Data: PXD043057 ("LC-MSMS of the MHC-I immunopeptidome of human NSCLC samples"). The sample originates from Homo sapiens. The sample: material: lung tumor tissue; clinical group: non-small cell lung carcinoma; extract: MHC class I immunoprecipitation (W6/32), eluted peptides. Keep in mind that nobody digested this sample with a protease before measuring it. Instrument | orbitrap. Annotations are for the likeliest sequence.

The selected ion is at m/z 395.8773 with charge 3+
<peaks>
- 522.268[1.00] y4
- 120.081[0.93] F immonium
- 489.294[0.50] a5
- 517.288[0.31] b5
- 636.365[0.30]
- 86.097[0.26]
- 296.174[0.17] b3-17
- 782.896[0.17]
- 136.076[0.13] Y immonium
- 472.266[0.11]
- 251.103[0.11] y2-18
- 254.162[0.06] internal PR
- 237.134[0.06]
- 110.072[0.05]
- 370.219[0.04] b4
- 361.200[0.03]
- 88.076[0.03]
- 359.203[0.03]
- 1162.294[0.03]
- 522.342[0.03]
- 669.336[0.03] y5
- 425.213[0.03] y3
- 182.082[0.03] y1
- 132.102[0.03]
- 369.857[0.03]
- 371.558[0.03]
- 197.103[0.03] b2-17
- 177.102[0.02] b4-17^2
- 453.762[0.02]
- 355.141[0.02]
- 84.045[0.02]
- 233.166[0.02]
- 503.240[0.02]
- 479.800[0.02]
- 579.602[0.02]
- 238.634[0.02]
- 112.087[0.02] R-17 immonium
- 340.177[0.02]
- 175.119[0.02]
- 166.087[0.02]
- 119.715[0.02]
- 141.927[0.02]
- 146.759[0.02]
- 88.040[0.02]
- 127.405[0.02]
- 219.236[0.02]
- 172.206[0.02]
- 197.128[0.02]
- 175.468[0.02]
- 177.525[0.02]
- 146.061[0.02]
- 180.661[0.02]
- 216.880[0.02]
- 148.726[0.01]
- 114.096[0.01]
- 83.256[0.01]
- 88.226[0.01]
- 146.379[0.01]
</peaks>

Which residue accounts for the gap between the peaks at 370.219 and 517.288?
The gap comes to 147.069. The residue that fits is phenylalanine (F), residue mass 147.068.

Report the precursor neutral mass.
M = (m/z − 1.00728) × 3 = 1184.610 Da.

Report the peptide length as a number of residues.
Its length is 10 residues.

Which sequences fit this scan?
GRVGFFPRSY
Match confidence: near certain
Not ruled out: none found

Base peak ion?
m/z: 522.268 | Ion: y4 | Description: the last 4 residues (PRSY), charge 1+

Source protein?
GRB2-related adapter protein (GRAP, Q13588), residues 202 to 211.

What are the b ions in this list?
b4 and b5.

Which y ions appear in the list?
y1, y3, y4 and y5.